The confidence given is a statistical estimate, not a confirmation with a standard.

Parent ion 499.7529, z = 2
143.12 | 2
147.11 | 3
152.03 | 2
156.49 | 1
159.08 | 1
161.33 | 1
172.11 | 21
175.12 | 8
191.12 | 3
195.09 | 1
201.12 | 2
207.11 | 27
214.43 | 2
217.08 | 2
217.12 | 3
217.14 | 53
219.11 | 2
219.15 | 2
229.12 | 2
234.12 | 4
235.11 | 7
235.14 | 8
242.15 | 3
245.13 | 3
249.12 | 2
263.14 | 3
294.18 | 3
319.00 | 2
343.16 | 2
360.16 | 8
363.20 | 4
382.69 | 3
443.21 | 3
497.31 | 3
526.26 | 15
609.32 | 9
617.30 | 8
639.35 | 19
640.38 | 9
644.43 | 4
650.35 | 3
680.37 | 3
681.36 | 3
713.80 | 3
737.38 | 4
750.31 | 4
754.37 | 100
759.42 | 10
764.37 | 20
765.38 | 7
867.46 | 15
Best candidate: MIDIYSTR
Confidence: 0.99
Next best: none
Modifications: none | Elemental formula: C43H71N11O14S | Share of listed intensity explained: 53% | Cleavages seen: 6 of 7 | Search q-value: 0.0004 | Measured neutral mass: 997.491 Da | Residues whose order the peaks leave open: S6-T7
What each peak is: 175.12: y1 | 363.20: y3 | 526.26: y4 | 639.35: y5 | 754.37: y6 | 867.46: y7 | 245.13: b2 | 360.16: b3 | 217.14: a2 | 201.12: int(ID-28) | 229.12: int(ID)

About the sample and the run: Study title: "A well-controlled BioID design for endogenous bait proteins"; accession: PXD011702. The biological source of the sample is Homo sapiens. Recorded for this sample: strain: HCT116; material: cells; treatment: doxorubicin and biotin; dose: doxorubicin 1 µM; biotin 50 µM; time: 24 h; medium: McCoy's 5A with dialyzed FBS; extract: streptavidin enrichment of biotinylated proteins. Cleaved with trypsin. Spectrometer: Q Exactive. Note that fragments of known charge are reported as if singly charged.